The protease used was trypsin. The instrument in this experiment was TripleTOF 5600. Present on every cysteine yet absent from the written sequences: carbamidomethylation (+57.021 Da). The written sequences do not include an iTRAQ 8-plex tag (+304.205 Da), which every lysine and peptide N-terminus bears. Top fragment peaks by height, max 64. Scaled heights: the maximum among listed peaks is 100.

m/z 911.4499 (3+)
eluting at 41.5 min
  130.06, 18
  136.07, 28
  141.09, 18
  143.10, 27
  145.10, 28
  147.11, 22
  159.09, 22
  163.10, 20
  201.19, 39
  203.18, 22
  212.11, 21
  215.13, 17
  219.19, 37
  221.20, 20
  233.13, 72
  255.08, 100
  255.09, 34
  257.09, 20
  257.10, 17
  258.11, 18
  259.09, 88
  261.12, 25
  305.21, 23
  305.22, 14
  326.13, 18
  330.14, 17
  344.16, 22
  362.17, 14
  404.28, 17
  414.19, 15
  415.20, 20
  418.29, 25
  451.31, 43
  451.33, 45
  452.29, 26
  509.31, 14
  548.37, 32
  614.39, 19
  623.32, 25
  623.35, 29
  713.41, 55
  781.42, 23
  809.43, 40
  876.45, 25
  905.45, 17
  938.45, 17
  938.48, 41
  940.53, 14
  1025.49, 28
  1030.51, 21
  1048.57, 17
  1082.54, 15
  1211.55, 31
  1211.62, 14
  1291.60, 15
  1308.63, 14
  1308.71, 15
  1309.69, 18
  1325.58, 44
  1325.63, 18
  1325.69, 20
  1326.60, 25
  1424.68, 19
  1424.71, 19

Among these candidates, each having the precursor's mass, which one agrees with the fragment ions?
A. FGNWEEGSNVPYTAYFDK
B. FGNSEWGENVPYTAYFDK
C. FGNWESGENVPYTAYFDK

C, namely FGNWESGENVPYTAYFDK. Matched b and y ions by option: 11 for A, 11 for B and 13 for C.

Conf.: 99%
Marked peaks: 136.07 [imm Y]; 159.09 [imm W]; 344.16 [internal-PYT-H2O]; 362.17 [internal-PYT]; 451.33 [y1+]; 452.29 [b1+]; 509.31 [b2+]; 623.35 [b3+]; 713.41 [y3+]; 809.43 [b4+]; 905.45 [parent-H2O+++]; 938.48 [b5+]; 1025.49 [b6+]; 1048.57 [y6+]; 1082.54 [b7+]; 1211.55 [b8+]; 1211.62 [y7+]; 1308.71 [y8+]; 1325.63 [b9+]; 1424.68 [b10+]